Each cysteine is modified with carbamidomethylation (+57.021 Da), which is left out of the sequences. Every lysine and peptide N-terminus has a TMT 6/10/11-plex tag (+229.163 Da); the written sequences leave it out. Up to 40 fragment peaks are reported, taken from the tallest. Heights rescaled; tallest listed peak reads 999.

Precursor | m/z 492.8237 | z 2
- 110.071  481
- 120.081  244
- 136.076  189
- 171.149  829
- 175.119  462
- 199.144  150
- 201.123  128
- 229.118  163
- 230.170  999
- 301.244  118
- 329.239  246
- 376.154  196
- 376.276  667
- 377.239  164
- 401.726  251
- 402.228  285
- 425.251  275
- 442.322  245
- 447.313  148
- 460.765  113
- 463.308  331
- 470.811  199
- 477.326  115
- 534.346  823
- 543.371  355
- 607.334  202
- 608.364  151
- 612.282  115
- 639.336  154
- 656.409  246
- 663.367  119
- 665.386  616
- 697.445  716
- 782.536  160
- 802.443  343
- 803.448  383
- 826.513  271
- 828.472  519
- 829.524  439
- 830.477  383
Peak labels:
| m/z | ion |
|---|---|
| 175.119 | y1 |
| 230.170 | intact tag |
| 301.244 | a1 |
| 329.239 | b1 |
| 425.251 | y4-NH3 |
| 442.322 | b2 |
| 543.371 | b3 |
| 656.409 | y6 |
| 697.445 | b5 |
Leading candidate: VITPGIR (prob. 0.95)
Formula: C42[13C]4H82N11[15N]O11 | Calculated mass: 983.6331 Da | Error: -0.2 ppm | Explained intensity: 28% | Cleavages seen: 5 of 6 | Measured neutral mass: 983.633 Da | Order taken from the database: P4-G5

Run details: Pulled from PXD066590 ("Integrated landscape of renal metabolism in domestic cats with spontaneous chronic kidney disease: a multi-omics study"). The sample was obtained from Felis catus. Experimental condition: material: kidney medulla. The protease here was trypsin. Acquisition instrument: Orbitrap Fusion Lumos.